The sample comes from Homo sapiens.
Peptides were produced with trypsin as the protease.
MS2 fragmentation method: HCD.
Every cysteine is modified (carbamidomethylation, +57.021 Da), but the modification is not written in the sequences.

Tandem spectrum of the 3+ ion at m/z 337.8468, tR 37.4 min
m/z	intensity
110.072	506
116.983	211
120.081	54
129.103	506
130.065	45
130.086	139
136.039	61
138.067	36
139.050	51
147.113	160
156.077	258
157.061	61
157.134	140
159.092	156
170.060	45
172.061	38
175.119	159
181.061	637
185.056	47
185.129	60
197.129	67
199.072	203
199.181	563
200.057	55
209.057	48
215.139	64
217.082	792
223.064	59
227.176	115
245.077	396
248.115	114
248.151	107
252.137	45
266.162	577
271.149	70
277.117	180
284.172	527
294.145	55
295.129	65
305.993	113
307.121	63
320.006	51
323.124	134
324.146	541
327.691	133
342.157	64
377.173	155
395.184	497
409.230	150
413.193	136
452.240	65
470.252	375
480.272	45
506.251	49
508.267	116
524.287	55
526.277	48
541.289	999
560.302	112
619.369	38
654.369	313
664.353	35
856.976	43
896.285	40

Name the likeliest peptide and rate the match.
DEIIAWHK (very strong, 99%)

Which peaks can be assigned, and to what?
y1 at 147.113, y2 at 284.172, y3 at 470.252, y4 at 541.289, y4 2+ at 271.149, y5 at 654.369, y5 2+ at 327.691, b2 at 245.077, y1-H2O at 129.103, y1-NH3 at 130.086, y2-H2O at 266.162, y3-H2O at 452.240, a2 at 217.082, internal AWH at 395.184, internal IAWH at 508.267, H immonium at 110.072, W immonium at 159.092

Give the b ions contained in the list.
b2.